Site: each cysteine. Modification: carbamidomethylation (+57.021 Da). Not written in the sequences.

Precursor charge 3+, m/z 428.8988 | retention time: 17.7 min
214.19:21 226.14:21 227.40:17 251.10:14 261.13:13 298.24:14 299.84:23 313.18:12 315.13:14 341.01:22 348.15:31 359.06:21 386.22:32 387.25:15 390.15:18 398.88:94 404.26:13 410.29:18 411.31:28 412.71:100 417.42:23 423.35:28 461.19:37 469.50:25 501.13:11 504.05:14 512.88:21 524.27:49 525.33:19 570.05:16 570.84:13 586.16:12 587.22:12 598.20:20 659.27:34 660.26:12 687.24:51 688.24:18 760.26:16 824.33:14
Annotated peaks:
214.19	b2
261.13	y2
299.84	y5 2+
348.15	y3
410.29	b4
412.71	b7 2+
461.19	y4
469.50	b8 2+
512.88	b9 2+
524.27	b5
525.33	b5 isotope
570.05	b10 2+
598.20	y5
687.24	b6
688.24	b6 isotope
824.33	b7
ID: GRPVNYHISNK (confidence 99%)
Modified residues: none | Chemical formula: C56H89N19O16 | Calculated mass: 1283.6735 Da | Protein match: Uncharacterized ABC transporter ATP-binding protein YhaQ (yhaQ, C0SPB4) | Location: 62-72 | Taxon: Bacillus subtilis | Neutral mass: 1283.675 Da

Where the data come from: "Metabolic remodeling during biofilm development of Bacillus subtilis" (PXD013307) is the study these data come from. The analysed material came from Bacillus subtilis subsp. subtilis NCIB 3610 = ATCC 6051 = DSM 10. Sample details: strain: NCIB 3610; material: pellicle biofilm cells; time: 32 h. Digestion protease: trypsin. Tandem mass spectra were obtained by HCD. The fragment scans are low resolution (about ±0.5 m/z).